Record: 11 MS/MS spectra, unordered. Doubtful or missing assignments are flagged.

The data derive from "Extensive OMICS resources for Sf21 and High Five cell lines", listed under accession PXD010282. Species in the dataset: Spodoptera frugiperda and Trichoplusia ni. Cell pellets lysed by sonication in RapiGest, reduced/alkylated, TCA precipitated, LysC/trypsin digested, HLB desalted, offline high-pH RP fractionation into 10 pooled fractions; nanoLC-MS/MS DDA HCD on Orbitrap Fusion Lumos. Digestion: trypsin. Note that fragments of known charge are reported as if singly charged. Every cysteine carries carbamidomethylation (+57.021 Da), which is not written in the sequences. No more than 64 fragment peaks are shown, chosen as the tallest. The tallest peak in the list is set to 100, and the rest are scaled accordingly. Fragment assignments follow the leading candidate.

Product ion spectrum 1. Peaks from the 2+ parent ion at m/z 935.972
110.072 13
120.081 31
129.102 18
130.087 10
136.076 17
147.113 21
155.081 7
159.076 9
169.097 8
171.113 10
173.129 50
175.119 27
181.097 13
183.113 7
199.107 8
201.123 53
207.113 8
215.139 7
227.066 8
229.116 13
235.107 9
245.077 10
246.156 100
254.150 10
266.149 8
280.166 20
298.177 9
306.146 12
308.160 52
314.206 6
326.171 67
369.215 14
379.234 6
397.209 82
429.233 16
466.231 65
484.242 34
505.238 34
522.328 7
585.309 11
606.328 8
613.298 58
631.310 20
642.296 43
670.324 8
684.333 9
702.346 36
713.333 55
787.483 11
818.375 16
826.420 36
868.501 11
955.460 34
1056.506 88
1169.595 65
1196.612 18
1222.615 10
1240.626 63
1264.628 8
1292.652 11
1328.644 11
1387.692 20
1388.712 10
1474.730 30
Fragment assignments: no ion series assigned
Sequence: no confident match

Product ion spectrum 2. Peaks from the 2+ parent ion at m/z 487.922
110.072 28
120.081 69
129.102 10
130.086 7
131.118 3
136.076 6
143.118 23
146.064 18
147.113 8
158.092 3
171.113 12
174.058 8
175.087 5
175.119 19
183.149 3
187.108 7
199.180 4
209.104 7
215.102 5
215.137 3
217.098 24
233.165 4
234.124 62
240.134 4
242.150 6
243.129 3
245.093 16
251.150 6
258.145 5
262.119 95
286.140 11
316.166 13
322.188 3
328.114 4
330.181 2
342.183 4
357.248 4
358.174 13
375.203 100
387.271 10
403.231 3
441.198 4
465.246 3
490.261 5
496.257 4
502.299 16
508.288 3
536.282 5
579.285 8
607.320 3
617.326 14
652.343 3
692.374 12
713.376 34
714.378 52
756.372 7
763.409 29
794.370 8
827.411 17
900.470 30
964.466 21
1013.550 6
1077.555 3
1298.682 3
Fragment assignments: no ion series assigned
Sequence: not identified

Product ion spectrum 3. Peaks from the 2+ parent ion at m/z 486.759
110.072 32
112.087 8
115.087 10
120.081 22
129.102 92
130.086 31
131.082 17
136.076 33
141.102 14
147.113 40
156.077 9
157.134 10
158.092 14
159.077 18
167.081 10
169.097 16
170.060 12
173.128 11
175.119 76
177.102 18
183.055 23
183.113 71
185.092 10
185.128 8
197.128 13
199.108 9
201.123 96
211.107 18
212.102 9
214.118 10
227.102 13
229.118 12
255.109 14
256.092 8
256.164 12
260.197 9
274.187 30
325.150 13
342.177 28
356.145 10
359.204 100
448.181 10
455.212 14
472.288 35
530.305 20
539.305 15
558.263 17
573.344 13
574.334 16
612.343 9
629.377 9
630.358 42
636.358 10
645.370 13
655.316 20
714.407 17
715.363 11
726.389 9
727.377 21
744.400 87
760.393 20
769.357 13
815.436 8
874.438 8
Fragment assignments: 175.119 -> y1 +R | 359.204 -> y3 +PS | 472.288 -> y4 +L | 630.358 -> y6 +GT | 744.400 -> y7 +N | 229.118 -> b2 +EV | 158.092 -> y1-17 | 342.177 -> y3-17 | 612.343 -> y6-18 | 726.389 -> y7-18 | 727.377 -> y7-17 | 211.107 -> b2-18 | 325.150 -> b3-18 | 201.123 -> a2 | 112.087 -> R-17 immonium
Sequence: EVNGTLPSR
Probability correct: 95%
Competing matches: none close
Formula: C40H69N13O15 | Calculated monoisotopic mass: 971.5036 Da | Intensity explained: 39% | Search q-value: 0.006

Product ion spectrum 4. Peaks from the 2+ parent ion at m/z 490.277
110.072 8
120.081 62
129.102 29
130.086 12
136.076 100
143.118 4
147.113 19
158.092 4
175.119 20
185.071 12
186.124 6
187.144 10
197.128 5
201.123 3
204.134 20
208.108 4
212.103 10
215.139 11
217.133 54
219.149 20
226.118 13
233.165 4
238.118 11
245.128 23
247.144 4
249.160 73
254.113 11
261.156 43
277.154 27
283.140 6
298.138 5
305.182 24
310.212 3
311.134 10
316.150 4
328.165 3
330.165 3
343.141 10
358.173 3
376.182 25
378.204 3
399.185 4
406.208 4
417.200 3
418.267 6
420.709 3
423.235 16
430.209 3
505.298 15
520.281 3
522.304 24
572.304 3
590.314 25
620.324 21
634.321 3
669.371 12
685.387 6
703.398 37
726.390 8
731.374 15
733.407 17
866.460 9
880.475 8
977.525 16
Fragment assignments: 147.113 -> y1 +K | 204.134 -> y2 +G | 261.156 -> y3 +G | 376.182 -> y4 +D | 590.314 -> y6 +TL | 703.398 -> y7 +L | 866.460 -> y8 +Y | 277.154 -> b2 +LY | 129.102 -> y1-18 | 130.086 -> y1-17 | 186.124 -> y2-18 | 358.173 -> y4-18 | 572.304 -> y6-18 | 685.387 -> y7-18 | 249.160 -> a2 | 187.144 -> LT-28 internal | 197.128 -> LT-18 internal | 215.139 -> LT internal | 330.165 -> TLD internal | 378.204 -> YLT internal | 136.076 -> Y immonium
Sequence: LYLTLDGGK
Probability correct: 99%
Competing matches: none close
Formula: C45H74N10O14 | Calculated monoisotopic mass: 978.5386 Da | Intensity explained: 48% | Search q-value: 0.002

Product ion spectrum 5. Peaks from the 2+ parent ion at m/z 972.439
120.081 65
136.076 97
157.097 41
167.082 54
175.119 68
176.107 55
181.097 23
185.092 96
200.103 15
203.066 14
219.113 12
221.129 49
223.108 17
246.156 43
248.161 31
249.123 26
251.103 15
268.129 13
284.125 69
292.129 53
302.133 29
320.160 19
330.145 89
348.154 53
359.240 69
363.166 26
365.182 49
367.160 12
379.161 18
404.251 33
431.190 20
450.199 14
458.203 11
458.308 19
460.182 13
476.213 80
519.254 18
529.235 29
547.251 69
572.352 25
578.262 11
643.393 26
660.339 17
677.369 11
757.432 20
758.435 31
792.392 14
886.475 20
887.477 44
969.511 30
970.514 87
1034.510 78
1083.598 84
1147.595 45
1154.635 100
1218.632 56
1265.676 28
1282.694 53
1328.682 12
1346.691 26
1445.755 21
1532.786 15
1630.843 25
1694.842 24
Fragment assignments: no ion series assigned
Sequence: unknown

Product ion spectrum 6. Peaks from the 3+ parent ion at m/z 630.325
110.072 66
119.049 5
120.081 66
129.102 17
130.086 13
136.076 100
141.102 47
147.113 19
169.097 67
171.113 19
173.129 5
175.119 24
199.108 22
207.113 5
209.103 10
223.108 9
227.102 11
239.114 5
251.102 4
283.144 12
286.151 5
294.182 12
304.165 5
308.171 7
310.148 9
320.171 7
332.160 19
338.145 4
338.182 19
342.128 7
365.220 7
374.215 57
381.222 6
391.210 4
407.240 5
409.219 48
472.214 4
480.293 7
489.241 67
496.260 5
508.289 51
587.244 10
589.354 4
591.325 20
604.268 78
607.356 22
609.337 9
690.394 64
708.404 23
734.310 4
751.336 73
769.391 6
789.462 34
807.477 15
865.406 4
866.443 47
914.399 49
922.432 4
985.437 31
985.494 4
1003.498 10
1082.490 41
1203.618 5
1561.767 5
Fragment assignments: no ion series assigned
Sequence: unknown

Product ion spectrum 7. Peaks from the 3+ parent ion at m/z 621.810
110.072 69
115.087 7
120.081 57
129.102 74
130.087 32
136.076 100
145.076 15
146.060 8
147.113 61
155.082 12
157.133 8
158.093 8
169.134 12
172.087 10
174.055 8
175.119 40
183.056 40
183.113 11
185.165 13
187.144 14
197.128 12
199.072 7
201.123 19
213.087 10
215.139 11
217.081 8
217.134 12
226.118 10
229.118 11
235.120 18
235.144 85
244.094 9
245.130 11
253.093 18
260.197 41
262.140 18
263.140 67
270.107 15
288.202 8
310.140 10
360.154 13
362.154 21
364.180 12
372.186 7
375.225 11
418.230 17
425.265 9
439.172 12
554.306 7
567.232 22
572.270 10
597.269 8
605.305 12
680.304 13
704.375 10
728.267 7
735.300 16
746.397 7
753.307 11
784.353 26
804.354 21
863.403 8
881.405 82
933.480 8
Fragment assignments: no ion series assigned
Sequence: none found

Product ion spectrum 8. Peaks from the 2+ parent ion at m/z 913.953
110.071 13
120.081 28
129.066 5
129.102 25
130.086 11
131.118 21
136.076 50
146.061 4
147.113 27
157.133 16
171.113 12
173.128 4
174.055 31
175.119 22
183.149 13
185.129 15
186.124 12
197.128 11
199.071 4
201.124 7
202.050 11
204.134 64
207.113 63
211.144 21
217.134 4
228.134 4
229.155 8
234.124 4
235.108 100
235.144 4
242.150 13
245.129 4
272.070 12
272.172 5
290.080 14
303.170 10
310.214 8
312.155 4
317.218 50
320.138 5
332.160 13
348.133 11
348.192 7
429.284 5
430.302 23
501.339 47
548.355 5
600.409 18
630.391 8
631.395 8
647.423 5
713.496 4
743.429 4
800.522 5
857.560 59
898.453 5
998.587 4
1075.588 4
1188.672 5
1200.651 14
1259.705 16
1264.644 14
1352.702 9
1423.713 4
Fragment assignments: no ion series assigned
Sequence: unknown

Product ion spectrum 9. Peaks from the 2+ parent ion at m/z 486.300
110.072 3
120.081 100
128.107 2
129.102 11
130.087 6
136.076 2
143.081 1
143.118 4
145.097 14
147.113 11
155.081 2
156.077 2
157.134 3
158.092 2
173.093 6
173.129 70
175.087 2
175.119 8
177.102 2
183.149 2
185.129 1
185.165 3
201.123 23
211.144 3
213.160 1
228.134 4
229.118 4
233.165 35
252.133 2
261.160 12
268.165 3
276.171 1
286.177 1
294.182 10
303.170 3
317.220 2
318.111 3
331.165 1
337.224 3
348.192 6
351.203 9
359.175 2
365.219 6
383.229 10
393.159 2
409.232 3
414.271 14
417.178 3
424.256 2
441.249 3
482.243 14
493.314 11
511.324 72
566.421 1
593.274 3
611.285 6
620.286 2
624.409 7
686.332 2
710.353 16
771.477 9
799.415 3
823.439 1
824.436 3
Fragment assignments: 147.113 -> y1 +K | 317.220 -> y3 +GL | 414.271 -> y4 +P | 511.324 -> y5 +P | 624.409 -> y6 +L | 771.477 -> y7 +F | 201.123 -> b2 +SL | 348.192 -> b3 +F | 129.102 -> y1-18 | 130.087 -> y1-17 | 173.129 -> a2 | 155.081 -> PG internal | 183.149 -> LP-28 internal | 211.144 -> LP internal | 233.165 -> LF-28 internal | 252.133 -> PPG internal | 261.160 -> LF internal | 268.165 -> PGL internal | 365.219 -> LPPG internal | 120.081 -> F immonium
Sequence: SLFLPPGLK
Probability correct: 95%
Competing matches: none close
Formula: C48H78N10O11 | Calculated monoisotopic mass: 970.5852 Da | Intensity explained: 68% | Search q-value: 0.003

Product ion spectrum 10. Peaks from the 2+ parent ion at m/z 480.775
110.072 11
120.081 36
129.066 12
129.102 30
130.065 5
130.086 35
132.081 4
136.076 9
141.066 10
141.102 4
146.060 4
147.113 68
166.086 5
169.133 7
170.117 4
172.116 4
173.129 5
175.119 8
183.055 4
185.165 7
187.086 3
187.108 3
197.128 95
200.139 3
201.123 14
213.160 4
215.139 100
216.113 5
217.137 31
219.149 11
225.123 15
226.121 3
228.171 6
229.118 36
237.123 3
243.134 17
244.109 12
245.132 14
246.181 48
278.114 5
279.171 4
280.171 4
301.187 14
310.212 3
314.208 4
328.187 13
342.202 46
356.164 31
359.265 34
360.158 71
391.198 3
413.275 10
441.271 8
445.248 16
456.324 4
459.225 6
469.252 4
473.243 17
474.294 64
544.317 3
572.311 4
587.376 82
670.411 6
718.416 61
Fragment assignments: no ion series assigned
Sequence: no reliable match

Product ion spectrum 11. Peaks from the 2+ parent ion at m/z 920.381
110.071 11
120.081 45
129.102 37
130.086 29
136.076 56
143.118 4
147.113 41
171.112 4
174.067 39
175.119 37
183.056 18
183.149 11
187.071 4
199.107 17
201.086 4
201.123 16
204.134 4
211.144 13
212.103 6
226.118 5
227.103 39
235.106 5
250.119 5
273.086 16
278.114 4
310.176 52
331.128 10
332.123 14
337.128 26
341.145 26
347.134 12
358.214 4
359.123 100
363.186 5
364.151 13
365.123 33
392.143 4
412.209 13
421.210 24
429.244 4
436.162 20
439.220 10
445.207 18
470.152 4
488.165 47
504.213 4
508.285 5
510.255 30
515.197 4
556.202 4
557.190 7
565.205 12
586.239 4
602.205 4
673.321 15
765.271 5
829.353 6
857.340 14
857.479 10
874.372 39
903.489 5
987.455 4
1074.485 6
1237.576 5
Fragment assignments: no ion series assigned
Sequence: not identified